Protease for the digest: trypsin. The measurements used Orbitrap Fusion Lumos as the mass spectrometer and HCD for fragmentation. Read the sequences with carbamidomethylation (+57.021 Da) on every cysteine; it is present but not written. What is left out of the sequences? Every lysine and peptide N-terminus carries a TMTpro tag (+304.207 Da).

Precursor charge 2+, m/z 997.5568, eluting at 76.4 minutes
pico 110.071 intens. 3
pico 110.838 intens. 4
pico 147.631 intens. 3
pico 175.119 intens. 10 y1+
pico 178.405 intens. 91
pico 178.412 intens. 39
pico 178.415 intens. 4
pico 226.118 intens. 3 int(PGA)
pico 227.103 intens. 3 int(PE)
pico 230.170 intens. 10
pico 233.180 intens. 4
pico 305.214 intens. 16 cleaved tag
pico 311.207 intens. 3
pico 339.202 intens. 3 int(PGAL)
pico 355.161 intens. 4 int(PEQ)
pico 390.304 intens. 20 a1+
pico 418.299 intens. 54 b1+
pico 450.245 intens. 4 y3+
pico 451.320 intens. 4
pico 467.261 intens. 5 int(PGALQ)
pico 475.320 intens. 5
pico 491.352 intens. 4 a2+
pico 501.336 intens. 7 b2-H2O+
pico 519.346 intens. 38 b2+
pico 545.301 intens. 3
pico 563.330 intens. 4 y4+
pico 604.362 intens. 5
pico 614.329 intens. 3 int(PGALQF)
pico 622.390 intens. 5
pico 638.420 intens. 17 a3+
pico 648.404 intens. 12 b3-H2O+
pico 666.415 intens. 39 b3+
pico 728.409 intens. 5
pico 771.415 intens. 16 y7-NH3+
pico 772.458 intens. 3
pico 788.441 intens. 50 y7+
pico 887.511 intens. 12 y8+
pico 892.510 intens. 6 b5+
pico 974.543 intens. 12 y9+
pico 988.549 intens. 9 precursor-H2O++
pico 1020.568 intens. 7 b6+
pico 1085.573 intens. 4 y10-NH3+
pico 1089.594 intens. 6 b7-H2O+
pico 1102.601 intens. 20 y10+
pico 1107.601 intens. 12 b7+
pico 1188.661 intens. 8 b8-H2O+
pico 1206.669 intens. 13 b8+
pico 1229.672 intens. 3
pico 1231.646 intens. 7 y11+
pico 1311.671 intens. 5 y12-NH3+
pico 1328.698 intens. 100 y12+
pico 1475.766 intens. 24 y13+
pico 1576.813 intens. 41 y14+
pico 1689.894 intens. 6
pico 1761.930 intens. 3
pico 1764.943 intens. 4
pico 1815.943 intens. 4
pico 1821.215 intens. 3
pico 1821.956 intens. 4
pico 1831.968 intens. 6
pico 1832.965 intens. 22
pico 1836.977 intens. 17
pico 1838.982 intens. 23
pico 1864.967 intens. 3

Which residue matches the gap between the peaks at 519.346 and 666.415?
That is a gap of 147.069, so it matches phenylalanine (F) (residue mass 147.068).

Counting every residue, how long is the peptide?
15 residues long.

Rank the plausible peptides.
1) LTFPEQSVPGALQFR, 99%

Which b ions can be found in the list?
b1, b2, b3, b5, b6, b7 and b8.